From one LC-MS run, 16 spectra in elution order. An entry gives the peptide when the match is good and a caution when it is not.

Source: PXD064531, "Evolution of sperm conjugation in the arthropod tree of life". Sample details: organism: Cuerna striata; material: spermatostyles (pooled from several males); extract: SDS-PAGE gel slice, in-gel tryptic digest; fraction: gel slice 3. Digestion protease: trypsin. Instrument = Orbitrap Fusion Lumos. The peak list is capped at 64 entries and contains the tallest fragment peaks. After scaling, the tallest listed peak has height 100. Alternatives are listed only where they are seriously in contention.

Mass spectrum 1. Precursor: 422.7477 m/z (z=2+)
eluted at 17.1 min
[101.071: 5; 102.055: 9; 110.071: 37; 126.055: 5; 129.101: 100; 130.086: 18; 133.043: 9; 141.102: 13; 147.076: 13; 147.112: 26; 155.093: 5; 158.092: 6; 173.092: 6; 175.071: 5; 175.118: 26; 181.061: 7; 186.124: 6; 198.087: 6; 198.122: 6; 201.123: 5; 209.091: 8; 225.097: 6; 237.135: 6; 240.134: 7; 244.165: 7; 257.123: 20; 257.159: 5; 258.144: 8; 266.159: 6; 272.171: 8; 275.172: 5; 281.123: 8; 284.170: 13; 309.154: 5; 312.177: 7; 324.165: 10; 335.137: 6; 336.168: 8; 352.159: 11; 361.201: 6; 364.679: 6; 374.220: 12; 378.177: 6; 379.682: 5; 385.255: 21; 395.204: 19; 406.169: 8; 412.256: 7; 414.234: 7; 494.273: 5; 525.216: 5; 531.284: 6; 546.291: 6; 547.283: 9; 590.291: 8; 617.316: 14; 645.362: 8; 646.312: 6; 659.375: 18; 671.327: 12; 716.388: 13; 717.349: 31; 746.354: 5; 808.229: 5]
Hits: unassigned
Precursor neutral mass: 843.481 Da

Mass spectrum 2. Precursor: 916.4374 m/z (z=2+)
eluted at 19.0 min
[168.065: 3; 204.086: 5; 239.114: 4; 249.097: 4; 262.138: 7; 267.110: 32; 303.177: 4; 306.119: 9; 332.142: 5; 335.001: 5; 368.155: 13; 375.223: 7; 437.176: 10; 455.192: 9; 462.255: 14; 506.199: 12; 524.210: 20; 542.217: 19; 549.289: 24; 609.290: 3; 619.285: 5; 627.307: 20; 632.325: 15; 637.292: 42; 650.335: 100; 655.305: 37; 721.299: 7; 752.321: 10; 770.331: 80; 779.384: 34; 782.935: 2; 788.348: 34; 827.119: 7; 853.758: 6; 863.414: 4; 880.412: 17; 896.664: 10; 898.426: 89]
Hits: none found
Precursor neutral mass: 1830.860 Da

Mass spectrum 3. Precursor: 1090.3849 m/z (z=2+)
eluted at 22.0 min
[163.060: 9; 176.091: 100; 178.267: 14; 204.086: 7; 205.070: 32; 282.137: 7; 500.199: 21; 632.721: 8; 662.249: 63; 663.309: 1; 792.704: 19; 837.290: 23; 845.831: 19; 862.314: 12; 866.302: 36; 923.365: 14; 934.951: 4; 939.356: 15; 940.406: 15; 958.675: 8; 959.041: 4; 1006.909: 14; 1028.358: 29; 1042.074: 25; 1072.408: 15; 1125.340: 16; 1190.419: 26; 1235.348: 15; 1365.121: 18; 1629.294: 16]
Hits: not identified
Precursor neutral mass: 2178.755 Da

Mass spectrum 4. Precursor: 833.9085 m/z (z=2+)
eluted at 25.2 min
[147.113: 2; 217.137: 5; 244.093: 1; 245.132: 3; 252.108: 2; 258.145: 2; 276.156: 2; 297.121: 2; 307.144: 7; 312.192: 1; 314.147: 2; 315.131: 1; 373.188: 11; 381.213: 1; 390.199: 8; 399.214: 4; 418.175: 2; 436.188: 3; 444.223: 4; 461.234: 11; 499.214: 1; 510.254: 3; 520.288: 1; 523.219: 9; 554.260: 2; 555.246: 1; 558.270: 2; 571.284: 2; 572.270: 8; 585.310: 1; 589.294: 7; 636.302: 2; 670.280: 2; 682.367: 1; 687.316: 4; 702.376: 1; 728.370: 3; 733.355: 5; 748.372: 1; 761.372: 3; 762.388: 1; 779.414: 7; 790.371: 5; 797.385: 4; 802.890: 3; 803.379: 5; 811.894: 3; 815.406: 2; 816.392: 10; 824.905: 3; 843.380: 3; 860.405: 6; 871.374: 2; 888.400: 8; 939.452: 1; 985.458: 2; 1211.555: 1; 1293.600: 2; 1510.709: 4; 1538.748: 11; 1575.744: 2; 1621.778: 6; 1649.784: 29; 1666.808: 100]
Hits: not identified
Precursor neutral mass: 1665.802 Da

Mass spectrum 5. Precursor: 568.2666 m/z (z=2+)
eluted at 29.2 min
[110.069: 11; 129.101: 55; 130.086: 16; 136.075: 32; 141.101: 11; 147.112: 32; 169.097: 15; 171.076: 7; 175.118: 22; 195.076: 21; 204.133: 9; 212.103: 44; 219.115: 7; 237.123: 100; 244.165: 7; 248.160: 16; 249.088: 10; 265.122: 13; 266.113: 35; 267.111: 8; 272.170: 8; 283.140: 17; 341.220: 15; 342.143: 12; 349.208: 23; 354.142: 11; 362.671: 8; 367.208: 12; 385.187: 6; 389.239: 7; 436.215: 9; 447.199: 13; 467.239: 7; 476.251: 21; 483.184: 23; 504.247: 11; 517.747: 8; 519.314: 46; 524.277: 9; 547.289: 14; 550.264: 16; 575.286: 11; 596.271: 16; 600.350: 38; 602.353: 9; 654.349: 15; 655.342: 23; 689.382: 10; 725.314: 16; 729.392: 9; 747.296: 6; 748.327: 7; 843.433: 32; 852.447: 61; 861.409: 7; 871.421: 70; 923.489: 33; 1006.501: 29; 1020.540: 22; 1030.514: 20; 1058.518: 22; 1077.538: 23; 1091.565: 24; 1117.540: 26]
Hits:
1. TYSEHELEK - fair, 75%
Precursor neutral mass: 1134.519 Da
Marked peaks:
110.069 → Imm-H
129.101 → y1-H2O
130.086 → y1-NH3
136.075 → Imm-Y
147.112 → y1
237.123 → a2
265.122 → b2
354.142 → internal SEH
389.239 → y3
436.215 → y7^2+
483.184 → internal SEHE
517.747 → y8^2+
655.342 → y5
747.296 → b6
871.421 → y7

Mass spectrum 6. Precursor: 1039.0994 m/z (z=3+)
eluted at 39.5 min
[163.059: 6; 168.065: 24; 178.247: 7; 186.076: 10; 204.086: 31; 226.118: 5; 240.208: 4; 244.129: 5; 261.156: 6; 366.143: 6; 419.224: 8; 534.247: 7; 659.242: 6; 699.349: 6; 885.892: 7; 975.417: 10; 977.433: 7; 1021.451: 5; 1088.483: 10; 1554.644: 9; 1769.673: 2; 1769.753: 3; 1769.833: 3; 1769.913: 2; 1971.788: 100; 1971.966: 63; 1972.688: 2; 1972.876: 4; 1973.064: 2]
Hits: none found
Precursor neutral mass: 3114.276 Da

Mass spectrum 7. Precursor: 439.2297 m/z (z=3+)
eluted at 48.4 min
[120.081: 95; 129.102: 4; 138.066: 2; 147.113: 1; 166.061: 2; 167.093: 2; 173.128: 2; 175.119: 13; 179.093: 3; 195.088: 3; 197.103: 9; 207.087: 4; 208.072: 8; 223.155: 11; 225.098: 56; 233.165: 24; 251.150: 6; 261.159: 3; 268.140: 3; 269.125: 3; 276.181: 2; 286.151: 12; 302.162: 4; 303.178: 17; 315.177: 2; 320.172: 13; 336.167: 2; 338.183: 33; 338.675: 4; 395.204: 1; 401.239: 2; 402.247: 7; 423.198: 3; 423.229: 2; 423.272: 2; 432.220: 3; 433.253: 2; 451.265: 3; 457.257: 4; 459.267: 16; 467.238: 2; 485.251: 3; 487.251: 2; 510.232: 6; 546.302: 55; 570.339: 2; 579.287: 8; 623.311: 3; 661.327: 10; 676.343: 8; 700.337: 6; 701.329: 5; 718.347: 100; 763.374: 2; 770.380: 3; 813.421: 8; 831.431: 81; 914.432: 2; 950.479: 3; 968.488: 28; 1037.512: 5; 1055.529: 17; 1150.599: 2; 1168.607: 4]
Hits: unknown
Precursor neutral mass: 1314.667 Da

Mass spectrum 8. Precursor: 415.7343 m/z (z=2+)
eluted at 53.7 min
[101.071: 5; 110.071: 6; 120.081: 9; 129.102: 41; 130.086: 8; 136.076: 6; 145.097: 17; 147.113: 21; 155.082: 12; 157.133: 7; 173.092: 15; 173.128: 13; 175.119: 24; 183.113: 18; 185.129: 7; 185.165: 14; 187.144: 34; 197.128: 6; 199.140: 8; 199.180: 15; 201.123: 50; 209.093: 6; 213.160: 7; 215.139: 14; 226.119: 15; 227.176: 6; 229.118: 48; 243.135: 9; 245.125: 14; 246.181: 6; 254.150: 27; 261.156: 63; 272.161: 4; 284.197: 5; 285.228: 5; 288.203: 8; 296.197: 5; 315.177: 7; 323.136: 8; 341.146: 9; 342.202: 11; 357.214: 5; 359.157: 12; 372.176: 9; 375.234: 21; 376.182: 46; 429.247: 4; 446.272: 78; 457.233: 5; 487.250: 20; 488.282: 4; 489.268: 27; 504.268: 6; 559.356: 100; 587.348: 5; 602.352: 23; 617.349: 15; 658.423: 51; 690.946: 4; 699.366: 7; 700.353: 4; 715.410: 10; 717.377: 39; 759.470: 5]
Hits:
1. IDLIDNK - good, 95%
Calculated mass: 829.4545 Da
Precursor mass error: -0.6 ppm
Bonds covered: 6 of 6
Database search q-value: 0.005
From protein: Uncharacterized protein (g.24524, A0A1B6FXI1)
Precursor neutral mass: 829.454 Da
Marked peaks:
129.102 → y1-H2O
130.086 → y1-NH3
147.113 → y1
201.123 → a2
229.118 → b2
261.156 → y2
342.202 → b3
359.157 → y3-NH3
376.182 → y3
489.268 → y4
602.352 → y5
699.366 → y6-H2O
700.353 → y6-NH3
717.377 → y6

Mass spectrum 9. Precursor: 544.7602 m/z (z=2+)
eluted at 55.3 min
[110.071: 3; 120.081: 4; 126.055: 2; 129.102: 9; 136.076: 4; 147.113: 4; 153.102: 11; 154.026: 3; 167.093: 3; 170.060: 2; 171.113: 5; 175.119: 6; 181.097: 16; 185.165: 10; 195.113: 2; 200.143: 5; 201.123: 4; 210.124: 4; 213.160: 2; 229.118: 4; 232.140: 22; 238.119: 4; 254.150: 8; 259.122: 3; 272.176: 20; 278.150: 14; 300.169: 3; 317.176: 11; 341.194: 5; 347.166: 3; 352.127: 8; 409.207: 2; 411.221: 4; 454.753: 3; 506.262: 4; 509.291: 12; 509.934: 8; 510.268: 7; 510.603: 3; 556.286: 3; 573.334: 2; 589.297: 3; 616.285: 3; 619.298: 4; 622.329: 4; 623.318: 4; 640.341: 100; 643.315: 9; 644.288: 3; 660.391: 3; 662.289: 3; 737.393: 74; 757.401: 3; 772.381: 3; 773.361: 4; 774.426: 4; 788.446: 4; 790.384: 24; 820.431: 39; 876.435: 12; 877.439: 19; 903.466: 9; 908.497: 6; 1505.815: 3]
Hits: no peptide assigned
Precursor neutral mass: 1087.506 Da

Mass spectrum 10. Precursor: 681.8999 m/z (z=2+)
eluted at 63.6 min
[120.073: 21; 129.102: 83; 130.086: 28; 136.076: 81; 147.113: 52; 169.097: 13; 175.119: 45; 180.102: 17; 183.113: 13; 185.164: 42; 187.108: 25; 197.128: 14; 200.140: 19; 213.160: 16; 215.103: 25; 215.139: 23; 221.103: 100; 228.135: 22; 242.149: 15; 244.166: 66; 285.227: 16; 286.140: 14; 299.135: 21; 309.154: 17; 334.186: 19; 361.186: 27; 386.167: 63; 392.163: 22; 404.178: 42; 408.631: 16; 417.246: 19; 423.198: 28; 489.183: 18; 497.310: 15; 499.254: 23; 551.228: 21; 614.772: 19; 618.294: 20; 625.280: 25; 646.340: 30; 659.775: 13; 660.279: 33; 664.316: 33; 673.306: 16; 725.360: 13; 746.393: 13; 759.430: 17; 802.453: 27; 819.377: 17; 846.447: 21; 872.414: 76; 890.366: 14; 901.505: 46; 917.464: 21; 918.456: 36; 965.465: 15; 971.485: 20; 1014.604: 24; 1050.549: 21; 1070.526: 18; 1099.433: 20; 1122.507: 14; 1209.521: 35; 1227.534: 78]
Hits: no confident match
Precursor neutral mass: 1361.785 Da

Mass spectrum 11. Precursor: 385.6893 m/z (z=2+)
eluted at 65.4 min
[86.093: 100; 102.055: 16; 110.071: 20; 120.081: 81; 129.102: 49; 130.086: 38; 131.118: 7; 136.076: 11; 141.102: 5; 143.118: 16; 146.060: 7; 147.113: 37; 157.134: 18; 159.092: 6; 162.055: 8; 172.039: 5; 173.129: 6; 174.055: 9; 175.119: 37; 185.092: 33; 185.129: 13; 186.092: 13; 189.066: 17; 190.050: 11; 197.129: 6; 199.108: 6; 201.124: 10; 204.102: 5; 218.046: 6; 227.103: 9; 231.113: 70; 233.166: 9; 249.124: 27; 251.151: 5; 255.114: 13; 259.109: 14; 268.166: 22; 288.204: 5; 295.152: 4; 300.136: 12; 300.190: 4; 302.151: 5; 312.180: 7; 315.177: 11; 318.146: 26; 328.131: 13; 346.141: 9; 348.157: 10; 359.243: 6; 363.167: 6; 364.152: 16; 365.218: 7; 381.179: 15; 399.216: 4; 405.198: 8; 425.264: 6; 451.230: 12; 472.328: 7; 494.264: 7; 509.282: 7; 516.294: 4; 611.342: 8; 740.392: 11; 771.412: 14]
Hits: none found
Precursor neutral mass: 769.364 Da

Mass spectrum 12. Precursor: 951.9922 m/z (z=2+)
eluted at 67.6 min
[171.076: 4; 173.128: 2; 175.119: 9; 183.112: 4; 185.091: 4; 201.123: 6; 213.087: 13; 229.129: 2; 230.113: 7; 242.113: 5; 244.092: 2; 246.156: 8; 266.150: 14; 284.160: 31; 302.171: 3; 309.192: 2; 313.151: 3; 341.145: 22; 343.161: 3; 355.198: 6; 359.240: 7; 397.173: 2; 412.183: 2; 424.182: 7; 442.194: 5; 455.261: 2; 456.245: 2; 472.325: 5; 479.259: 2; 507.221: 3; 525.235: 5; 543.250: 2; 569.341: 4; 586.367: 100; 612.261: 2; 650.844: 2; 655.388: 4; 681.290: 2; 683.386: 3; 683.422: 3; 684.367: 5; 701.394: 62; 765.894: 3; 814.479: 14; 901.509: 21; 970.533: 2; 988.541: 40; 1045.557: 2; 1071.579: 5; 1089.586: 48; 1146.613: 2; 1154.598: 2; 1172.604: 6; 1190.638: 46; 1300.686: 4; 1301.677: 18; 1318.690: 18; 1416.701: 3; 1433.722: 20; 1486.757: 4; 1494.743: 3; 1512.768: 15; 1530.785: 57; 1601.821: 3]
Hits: no peptide assigned
Precursor neutral mass: 1901.970 Da

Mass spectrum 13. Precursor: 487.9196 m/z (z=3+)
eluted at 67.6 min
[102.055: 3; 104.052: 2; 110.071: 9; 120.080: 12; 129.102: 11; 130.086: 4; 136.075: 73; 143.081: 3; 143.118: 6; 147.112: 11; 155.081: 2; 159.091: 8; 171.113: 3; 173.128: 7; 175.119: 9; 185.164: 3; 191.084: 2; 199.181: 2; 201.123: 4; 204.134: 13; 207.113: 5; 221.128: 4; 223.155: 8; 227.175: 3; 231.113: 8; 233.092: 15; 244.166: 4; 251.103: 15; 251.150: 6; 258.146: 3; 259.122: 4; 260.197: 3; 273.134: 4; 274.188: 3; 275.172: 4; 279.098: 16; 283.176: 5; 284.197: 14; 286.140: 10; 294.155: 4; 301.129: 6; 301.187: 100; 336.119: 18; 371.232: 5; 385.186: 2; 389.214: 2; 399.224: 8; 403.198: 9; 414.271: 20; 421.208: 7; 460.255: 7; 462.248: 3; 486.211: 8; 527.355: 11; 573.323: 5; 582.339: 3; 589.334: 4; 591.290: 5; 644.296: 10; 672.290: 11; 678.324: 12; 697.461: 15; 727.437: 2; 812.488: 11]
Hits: none found
Precursor neutral mass: 1460.737 Da
Some peaks fit a peptide that may have been co-isolated: HYGAGWLSMANAGK/3 at m/z 488.23, with y1 147.112, y2 204.134, y3 275.172, b2 301.129, y4 389.214, y5 460.255, b5 486.211, y6 591.290, b6 672.290, y7 678.324

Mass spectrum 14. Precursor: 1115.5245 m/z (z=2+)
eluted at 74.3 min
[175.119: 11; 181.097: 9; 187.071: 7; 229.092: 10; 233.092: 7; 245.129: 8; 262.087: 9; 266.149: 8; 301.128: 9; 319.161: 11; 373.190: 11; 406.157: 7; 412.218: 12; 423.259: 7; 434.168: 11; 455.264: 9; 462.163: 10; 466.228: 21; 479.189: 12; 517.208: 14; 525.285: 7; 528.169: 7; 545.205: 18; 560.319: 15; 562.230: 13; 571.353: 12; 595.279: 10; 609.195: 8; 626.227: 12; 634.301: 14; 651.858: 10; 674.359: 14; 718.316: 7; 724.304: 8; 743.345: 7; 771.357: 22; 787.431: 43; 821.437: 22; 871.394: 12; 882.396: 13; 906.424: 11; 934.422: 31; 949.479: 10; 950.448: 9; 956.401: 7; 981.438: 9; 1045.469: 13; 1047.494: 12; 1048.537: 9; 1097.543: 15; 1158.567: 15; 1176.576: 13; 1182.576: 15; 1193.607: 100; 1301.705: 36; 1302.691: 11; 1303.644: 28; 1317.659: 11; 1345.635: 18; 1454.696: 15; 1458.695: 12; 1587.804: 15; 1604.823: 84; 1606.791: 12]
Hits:
1. YSNNM(ox)PSVQPFQFNHYIK - good, 90%
Calculated mass: 2229.0313 Da
Precursor mass error: +1.4 ppm
Bonds covered: 8 of 17
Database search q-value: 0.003
From protein: Hemocyanin/hexamerin middle domain-containing protein (g.21749, A0A1B6FNL6)
Precursor neutral mass: 2229.034 Da
Marked peaks:
233.092 → b2-H2O
373.190 → internal QPF
412.218 → internal PSVQ
423.259 → y3
462.163 → b4-NH3
479.189 → b4
560.319 → y4
609.195 → b5-NH3
626.227 → b5
634.301 → internal PFQFN
674.359 → y5
771.357 → internal PFQFNH
821.437 → y6
949.479 → y7
1176.576 → y9-NH3
1193.607 → y9
1587.804 → y13-NH3
1604.823 → y13

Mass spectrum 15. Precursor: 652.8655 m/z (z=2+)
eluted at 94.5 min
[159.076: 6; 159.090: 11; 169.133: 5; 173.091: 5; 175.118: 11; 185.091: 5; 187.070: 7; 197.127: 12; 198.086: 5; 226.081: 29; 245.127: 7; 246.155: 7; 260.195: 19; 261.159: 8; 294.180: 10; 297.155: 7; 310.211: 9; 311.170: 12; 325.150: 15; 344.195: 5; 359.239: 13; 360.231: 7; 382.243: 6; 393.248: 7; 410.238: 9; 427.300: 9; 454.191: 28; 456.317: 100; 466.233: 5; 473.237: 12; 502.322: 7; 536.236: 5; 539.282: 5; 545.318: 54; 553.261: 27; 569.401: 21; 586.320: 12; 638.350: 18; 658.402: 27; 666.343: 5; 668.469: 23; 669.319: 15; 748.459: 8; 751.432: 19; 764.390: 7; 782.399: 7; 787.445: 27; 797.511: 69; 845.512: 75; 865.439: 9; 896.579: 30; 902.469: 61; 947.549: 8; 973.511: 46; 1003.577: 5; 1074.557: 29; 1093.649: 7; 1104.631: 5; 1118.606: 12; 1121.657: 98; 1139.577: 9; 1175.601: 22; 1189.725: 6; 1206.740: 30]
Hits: none found
Precursor neutral mass: 1303.716 Da
Some peaks fit a peptide that may have been co-isolated: ADDGTPFVELLK/2 at m/z 652.84, with b2 187.070, y2 260.195, y4 502.322, y6 748.459, y7 845.512, y9 1003.577, y10 1118.606

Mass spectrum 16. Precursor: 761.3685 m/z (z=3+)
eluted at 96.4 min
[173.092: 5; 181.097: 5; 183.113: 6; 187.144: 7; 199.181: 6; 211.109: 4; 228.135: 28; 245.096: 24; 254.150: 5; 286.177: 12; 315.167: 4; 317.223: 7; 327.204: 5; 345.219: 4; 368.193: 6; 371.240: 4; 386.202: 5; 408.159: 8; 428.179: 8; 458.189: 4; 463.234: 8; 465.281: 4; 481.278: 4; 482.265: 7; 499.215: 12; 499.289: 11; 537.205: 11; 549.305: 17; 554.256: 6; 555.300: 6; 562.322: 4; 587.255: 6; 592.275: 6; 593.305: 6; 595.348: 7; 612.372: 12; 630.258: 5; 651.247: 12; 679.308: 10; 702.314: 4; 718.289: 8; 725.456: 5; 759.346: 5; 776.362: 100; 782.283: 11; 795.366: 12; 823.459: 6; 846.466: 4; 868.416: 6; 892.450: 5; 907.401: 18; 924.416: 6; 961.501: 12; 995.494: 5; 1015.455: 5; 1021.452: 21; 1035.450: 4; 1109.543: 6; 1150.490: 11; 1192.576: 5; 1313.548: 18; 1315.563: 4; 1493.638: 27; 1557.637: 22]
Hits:
1. INVTALLPM(ox)YENMPSENAMK - firm, 99%
Calculated mass: 2281.0793 Da
Precursor mass error: +1.9 ppm
Bonds covered: 13 of 19
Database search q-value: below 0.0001
From protein: Cytosol aminopeptidase (g.14109, A0A1B6FE83)
Precursor neutral mass: 2281.084 Da
Marked peaks:
173.092 → internal TA
211.109 → b2-NH3
228.135 → b2
245.096 → internal PM(ox)
286.177 → internal TAL
315.167 → internal NVT
327.204 → b3
386.202 → internal NVTA
408.159 → internal PM(ox)Y
428.179 → internal PSEN
463.234 → y4
481.278 → b5-H2O
482.265 → b5-NH3
499.215 → internal PSENA
499.289 → b5
537.205 → internal PM(ox)YE
592.275 → y5
595.348 → b6-NH3
612.372 → b6
630.258 → internal PSENAM
651.247 → internal PM(ox)YEN
679.308 → y6
725.456 → b7
776.362 → y7
782.283 → internal PM(ox)YENM
907.401 → y8
1021.452 → y9
1150.490 → y10
1313.548 → y11
1493.638 → y13-CH4SO
1557.637 → y13